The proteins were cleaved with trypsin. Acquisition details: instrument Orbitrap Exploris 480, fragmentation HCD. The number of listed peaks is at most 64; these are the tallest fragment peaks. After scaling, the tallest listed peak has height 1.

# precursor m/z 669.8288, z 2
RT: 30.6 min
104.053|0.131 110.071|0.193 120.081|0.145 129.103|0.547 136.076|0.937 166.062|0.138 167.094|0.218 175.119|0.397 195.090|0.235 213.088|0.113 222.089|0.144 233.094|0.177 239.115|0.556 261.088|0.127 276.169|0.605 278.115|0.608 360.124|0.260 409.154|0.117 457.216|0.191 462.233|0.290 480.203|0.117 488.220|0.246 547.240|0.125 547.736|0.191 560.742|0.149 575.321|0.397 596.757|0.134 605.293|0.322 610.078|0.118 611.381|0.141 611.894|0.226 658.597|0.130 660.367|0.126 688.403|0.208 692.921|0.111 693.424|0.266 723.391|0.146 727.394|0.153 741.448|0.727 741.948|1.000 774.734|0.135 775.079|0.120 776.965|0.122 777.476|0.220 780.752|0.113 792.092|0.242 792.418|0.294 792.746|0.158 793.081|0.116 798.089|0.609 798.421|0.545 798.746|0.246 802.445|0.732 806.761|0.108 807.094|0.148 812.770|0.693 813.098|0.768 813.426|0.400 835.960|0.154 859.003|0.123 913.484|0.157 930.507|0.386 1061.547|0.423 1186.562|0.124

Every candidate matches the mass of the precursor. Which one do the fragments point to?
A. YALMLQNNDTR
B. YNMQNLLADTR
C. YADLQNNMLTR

Selected: B, YNMQNLLADTR.

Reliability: 0.99
Fragment ions:
- imm. M, 104.05
- imm. Y, 136.08
- y1, 175.12
- b2-NH3, 261.09
- y2, 276.17
- b2, 278.12
- b3, 409.15
- y4, 462.23
- y5, 575.32
- y6, 688.40
- y7, 802.45
- y8-NH3, 913.48
- y8, 930.51
- y9, 1061.55